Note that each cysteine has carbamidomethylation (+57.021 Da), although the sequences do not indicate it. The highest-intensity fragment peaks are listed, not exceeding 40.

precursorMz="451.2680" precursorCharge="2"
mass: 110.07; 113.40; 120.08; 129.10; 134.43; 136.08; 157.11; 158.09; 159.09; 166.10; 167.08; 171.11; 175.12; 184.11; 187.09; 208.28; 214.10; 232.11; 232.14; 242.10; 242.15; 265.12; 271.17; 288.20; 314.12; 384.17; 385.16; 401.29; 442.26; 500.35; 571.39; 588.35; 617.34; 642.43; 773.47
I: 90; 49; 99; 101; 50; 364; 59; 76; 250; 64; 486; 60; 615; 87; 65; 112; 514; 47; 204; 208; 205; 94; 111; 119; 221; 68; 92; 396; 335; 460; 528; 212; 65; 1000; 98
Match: QMAAVLLR
Posterior probability: 0.99
Runners-up: none
Molecular formula: C39H72N12O10S | Precursor mass error: -0.1 ppm | Intensity explained: 62% | From protein: Importin-5 (IPO5, O00410) | Taxon: Homo sapiens | Precursor neutral mass: 900.521 Da
Interpreted peaks: y6 at 642.43 | y1 at 175.12 | y5 at 571.39 | y4 at 500.35 | y3 at 401.29 | parent-H2O++ at 442.26 | b3-NH3 at 314.12 | b2-H2O at 242.10 | AAV internal at 242.15 | y2 at 288.20 | y2-NH3 at 271.17 | y7 at 773.47 | b4-NH3 at 385.16 | y1-NH3 at 158.09 | b4-H2O at 384.17 | AV internal at 171.11 | y1-H2O at 157.11 | a2 at 232.11

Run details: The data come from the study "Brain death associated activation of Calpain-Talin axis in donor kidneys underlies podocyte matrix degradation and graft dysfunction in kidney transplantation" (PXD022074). Sample source (organism): Homo sapiens. Experimental condition: run type: fraction series; material: kidney cortex biopsy, pooled; fraction: gel slice 07. Protease for the digest: trypsin. Spectra from Q Exactive HF.